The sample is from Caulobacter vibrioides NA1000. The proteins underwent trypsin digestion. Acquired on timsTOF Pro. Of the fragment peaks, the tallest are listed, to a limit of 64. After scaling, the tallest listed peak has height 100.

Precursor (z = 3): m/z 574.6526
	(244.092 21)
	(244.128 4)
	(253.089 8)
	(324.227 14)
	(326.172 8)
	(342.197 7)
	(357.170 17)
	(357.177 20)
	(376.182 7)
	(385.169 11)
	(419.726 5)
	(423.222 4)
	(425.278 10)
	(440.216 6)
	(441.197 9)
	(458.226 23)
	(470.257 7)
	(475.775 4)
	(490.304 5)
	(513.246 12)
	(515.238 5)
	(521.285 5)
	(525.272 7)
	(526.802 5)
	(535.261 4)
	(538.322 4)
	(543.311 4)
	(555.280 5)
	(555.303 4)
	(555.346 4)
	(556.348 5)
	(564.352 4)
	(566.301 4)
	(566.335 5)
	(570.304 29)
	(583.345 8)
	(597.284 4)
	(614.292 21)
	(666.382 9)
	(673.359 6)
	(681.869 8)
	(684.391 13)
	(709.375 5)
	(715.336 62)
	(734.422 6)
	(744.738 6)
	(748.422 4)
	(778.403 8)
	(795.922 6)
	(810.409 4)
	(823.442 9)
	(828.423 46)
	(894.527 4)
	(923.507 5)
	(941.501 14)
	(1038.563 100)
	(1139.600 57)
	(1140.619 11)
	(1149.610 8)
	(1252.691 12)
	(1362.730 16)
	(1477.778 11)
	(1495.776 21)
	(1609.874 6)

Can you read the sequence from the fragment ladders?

The neutral mass is 1720.936 Da for the 3+ precursor at m/z 574.6526.

y fragments, read from the C-terminus, starting with one water and one proton (19.018):
y? 376.182: +357.164 = an unread stretch
y? 513.246: +137.064 = H
y? 614.292: +101.046 = T
y? 715.336: +101.044 = T
y? 828.423: +113.087 = L/I
y? 941.501: +113.078 = L/I
y? 1038.563: +97.062 = P
y? 1139.600: +101.037 = T
y? 1252.691: +113.091 = L/I
y? 1495.776: +243.085 = a gap, perhaps D + Q, or E + N, or G + W
The gap from the last y ion to the whole peptide (MH+) is 226.17, which corresponds to tentatively L/I + L/I

b fragments, read from the N-terminus, starting with one proton (1.007):
b? 342.197: +341.190 = an unread stretch
b? 470.257: +128.060 = Q
b? 583.345: +113.088 = L/I
b? 684.391: +101.046 = T
b? 894.527: +210.136 = a gap, perhaps L/I + P

From b 342.197, y 1495.776 and the neutral mass: 115.02 = D

Combined: <226.17>DQLTPLLTTH<357.164>. These steps give only the mass of each gap. Mass does not tell L from I, so L stands for either.

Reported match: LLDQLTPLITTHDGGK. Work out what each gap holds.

The gap of 226.17 is LL, calculated 226.168.
The gap of 357.164 is DGGK, calculated 357.165.
The whole peptide comes to 1720.936 Da, against 1720.936 measured.

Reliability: very strong, 99%
Fragment assignments: 244.092 (int DQ); 244.128 (y3-NH3+); 324.227 (int PLI); 342.197 (b3+); 357.177 (int LDQ); 376.182 (y4+); 425.278 (int LTPL); 458.226 (int DQLT); 470.257 (b4+); 513.246 (y5+); 555.346 (a5+); 570.304 (y11++); 583.345 (b5+); 614.292 (y6+); 666.382 (b6-H2O+); 681.869 (y13-H2O++); 684.391 (b6+); 715.336 (y7+); 795.922 (y15-H2O++); 810.409 (y8-H2O+); 828.423 (y8+); 894.527 (b8+); 923.507 (y9-H2O+); 941.501 (y9+); 1038.563 (y10+); 1139.600 (y11+); 1252.691 (y12+); 1362.730 (y13-H2O+); 1477.778 (y14-H2O+); 1495.776 (y14+)